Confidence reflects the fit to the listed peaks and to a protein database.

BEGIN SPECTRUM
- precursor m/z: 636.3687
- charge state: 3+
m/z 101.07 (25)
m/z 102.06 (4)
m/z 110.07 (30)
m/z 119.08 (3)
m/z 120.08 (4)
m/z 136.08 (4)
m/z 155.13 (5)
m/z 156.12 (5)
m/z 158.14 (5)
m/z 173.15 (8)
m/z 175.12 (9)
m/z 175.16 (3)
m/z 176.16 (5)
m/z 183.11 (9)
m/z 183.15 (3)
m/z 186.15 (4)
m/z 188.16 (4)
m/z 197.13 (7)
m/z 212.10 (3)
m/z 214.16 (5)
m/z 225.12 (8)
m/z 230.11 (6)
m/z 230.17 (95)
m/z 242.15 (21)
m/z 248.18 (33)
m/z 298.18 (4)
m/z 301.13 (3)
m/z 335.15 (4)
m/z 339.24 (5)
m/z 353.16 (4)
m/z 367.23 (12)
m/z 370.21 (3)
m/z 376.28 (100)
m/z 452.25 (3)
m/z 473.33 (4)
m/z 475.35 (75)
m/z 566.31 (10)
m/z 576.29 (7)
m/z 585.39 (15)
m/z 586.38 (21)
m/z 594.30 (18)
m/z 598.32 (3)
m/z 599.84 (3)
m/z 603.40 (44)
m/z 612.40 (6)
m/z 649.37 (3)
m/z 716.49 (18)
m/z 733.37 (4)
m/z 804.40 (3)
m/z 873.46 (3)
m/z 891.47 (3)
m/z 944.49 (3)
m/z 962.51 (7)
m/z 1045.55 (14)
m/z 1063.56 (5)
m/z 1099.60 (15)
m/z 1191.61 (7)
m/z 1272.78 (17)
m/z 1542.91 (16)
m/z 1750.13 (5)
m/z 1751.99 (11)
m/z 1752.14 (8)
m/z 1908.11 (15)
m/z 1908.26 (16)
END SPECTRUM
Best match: LQQSHPLSATQIQVK[TMT6plex]
Assignment confidence: high, 99%
Modifications: a TMT 6/10/11-plex tag on K15
Elemental formula: C81[13C]4H144N23[15N]O25
Calculated monoisotopic mass: 1906.0839 Da
Precursor error: +0.2 ppm
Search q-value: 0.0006
Species: Homo sapiens
Assigned peaks:
- y1 +K[TMT6plex], 376.28
- y2 +V, 475.35
- y3 +Q, 603.40
- y4 +I, 716.49
- b2 +LQ, 242.15
- b3 +Q, 370.21
- b5 +SH, 594.30
- b8 +PLS, 891.47
- b9 +A, 962.51
- b10 +T, 1063.56
- b11 +Q, 1191.61
- y3-18, 585.39
- y3-17, 586.38
- b2-17, 225.12
- b5-18, 576.29
- b8-18, 873.46
- b9-18, 944.49
- b10-18, 1045.55
- a2, 214.16
- a5, 566.31
- int. TQ-18, 212.10
- int. TQ, 230.11
- int. PLS, 298.18
- int. QSH-18, 335.15
- int. QSH, 353.16
- int. PLSATQ, 598.32
- imm(Q), 101.07
- imm(H), 110.07
- whole tag, 230.17

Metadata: In terms of species, the sample is from Homo sapiens. Digestion enzyme: trypsin. Instrument used: Q Exactive HF-X. Processing: isotope clusters collapsed and converted to charge 1; other peaks left as measured.